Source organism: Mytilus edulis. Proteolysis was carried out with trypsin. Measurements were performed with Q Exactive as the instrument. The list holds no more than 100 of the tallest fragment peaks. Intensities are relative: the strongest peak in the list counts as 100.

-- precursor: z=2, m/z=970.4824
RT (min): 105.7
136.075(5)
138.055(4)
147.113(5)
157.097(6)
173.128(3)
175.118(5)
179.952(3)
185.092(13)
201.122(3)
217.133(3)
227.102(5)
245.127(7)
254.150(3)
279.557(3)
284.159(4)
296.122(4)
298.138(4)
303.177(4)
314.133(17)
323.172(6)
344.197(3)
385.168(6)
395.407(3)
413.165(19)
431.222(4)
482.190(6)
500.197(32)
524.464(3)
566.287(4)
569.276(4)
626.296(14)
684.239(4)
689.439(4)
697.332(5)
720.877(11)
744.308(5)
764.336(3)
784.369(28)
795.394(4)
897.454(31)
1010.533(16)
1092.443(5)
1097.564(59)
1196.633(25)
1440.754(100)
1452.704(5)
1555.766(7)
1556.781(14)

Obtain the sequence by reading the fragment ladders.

Converting the precursor at m/z 970.4824 (2+) to neutral mass gives 1938.950 Da.

y ladder from the C-terminus, baseline water + proton = 19.018:
y1 175.118: +156.100 = R
y2 303.177: +128.059 = Q
y4 569.276: +266.099 = perhaps E + H (order unknown)
y5 626.296: +57.020 = G
y6 697.332: +71.036 = A
y7 784.369: +87.037 = S
y8 897.454: +113.085 = L/I
y9 1010.533: +113.079 = L/I
y10 1097.564: +87.031 = S
y11 1196.633: +99.069 = V
y13 1440.754: +244.121 = perhaps F + P, or L/I + M (order unknown)
y14 1555.766: +115.012 = D
Last y ion to MH+: 384.19 = residues left unassigned

Take a proton (1.007) as the start and read the b series from the N-terminus:
b2 185.092: +184.085 = perhaps P + S (order unknown)
b3 314.133: +129.041 = E
b4 385.168: +71.035 = A
b5 500.197: +115.029 = D
b7 744.308: +244.111 = perhaps F + P, or L/I + M (order unknown)

So far the sequence reads <184.085>EAD<244.111>VSLLSAG<266.099>QR, with masses in place of the unread parts. Each L may be isoleucine.

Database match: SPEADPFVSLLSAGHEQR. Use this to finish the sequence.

184.085 Da is SP, whose residues add up to 184.085.
244.111 Da is PF, whose residues add up to 244.121.
266.099 Da is HE, whose residues add up to 266.102.
The whole peptide comes to 1938.944 Da, against 1938.950 measured.

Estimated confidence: 0.99
Assignments: a(2) = 157.097, internal SL-CO = 173.128, y(1) = 175.118, b(2) = 185.092, internal SL = 201.122, internal PF-CO = 217.133, internal PE = 227.102, internal PF = 245.127, b(3)-H2O = 296.122, internal PEA = 298.138, y(2) = 303.177, b(3) = 314.133, internal PFV = 344.197, b(4) = 385.168, internal PEAD = 413.165, b(5)-H2O = 482.190, b(5) = 500.197, y(4) = 569.276, y(5) = 626.296, y(6) = 697.332, y(13)²⁺ = 720.877, b(7) = 744.308, y(7) = 784.369, y(8) = 897.454, y(9) = 1010.533, y(10) = 1097.564, y(11) = 1196.633, y(13) = 1440.754, y(14) = 1555.766, y(14) isotope = 1556.781